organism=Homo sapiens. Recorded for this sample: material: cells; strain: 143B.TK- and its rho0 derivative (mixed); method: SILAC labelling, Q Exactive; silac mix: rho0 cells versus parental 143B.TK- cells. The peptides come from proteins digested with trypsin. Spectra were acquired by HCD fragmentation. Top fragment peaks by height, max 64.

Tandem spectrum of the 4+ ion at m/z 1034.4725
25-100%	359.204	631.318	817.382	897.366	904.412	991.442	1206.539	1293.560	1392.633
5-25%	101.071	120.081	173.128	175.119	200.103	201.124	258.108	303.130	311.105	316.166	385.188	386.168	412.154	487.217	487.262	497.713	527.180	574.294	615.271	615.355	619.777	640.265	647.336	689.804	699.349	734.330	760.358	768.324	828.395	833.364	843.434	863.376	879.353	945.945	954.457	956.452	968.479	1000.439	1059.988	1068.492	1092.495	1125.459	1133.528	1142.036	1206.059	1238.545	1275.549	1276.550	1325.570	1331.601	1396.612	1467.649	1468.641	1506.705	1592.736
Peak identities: 101.07 = imm Q | 120.08 = imm F | 173.13 = internal LS-CO | 175.12 = y1 | 200.10 = internal AQ | 201.12 = internal LS | 258.11 = internal QE | 303.13 = internal SNT | 311.11 = b2 | 316.17 = internal PFA | 359.20 = y3 | 386.17 = internal QEQ | 412.15 = b3 | 487.22 = y10-H2O++ | 487.26 = y4 | 527.18 = b4 | 574.29 = y5 | 631.32 = y6 | 640.27 = b5 | 760.36 = y7 | 768.32 = b6 | 817.38 = y8 | 833.36 = b7-CH4SO | 879.35 = b7-H2O | 897.37 = b7 | 904.41 = y9 | 945.95 = y19-NH3++ | 954.46 = y19++ | 991.44 = y10 | 1059.99 = y22-NH3++ | 1068.49 = y22++ | 1092.50 = y11 | 1125.46 = b9 | 1133.53 = y23-NH3++ | 1142.04 = y23++ | 1206.06 = y24++ | 1206.54 = y12 | 1238.55 = b10 | 1275.55 = y13-H2O | 1276.55 = y13-NH3 | 1293.56 = y13 | 1325.57 = b11 | 1392.63 = y14 | 1396.61 = b12 | 1467.65 = b13 | 1468.64 = b13 isotope | 1592.74 = y16
Assignment: M(ox)YTDIQEPMLSAAQEQFGGNPFASLVSNTSSGEGSQPSR
Confidence: 99%
Modified residues: oxidation on M1 | Elemental formula: C174H268N48O65S2 | Mass error: +0.6 ppm | Organism: Homo sapiens | Observed mass: 4133.861 Da | Residues the ladder does not order: M1-Y2, P8-M9, Q14-E15, G18-N20, P21-A23, S24-L25, P37-S38